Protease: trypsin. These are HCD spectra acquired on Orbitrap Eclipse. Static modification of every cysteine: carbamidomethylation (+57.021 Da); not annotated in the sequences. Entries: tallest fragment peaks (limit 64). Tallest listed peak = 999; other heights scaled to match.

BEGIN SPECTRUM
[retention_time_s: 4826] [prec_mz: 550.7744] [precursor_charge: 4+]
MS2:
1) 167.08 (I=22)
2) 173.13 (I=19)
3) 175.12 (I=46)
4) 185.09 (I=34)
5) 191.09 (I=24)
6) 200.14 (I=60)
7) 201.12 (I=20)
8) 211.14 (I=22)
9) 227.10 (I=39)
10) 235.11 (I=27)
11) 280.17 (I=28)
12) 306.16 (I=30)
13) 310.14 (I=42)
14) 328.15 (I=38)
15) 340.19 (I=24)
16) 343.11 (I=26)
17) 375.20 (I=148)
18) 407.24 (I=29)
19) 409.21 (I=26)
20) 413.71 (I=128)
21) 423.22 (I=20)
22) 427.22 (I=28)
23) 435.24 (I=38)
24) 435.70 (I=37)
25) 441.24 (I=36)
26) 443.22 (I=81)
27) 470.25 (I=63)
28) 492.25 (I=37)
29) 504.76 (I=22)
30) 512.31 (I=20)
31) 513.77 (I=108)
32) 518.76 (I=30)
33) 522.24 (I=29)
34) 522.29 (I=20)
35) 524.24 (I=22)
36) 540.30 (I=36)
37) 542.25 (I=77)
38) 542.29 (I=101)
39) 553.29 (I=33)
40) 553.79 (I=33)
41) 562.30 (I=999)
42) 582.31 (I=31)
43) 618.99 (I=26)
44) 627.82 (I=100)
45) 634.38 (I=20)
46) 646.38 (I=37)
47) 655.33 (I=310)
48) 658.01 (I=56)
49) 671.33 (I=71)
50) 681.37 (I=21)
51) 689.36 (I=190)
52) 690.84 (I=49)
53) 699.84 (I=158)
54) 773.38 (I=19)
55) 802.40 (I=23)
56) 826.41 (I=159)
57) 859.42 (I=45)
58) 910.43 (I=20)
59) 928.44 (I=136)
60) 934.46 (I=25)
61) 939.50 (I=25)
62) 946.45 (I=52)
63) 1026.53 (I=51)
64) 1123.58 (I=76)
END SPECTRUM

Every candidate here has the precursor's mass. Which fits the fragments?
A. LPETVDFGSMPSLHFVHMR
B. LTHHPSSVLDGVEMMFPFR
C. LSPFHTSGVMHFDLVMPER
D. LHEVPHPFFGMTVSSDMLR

Candidate A. Tally of matched b and y ions: 26 for A, 2 for B, 5 for C and 1 for D.

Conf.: almost certain
Marked peaks:
m/z 175.12: y1
m/z 306.16: y2
m/z 443.22: y3
m/z 542.29: y4
m/z 689.36: y5
m/z 826.41: y6
m/z 413.71: y6^2+
m/z 939.50: y7
m/z 470.25: y7^2+
m/z 1026.53: y8
m/z 513.77: y8^2+
m/z 1123.58: y9
m/z 562.30: y9^2+
m/z 375.20: y9^3+
m/z 627.82: y10^2+
m/z 671.33: y11^2+
m/z 699.84: y12^2+
m/z 773.38: y13^2+
m/z 211.14: b2
m/z 340.19: b3
m/z 441.24: b4
m/z 540.30: b5
m/z 655.33: b6
m/z 802.40: b7
m/z 859.42: b8
m/z 946.45: b9
m/z 504.76: y8-H2O^2+
m/z 553.29: y9-H2O^2+
m/z 690.84: y12-H2O^2+
m/z 423.22: b4-H2O
m/z 522.29: b5-H2O
m/z 928.44: b9-H2O
m/z 512.31: a5
m/z 167.08: internal PS-H2O
m/z 173.13: internal TV-CO
m/z 185.09: internal PS
m/z 201.12: internal TV
m/z 227.10: internal PE
m/z 310.14: internal PET-H2O
m/z 328.15: internal PET
m/z 427.22: internal PETV
m/z 435.24: internal PSLH
m/z 542.25: internal PETVD
m/z 582.31: internal PSLHF
m/z 681.37: internal PSLHFV
m/z 553.79: y9-H2O^2+ isotope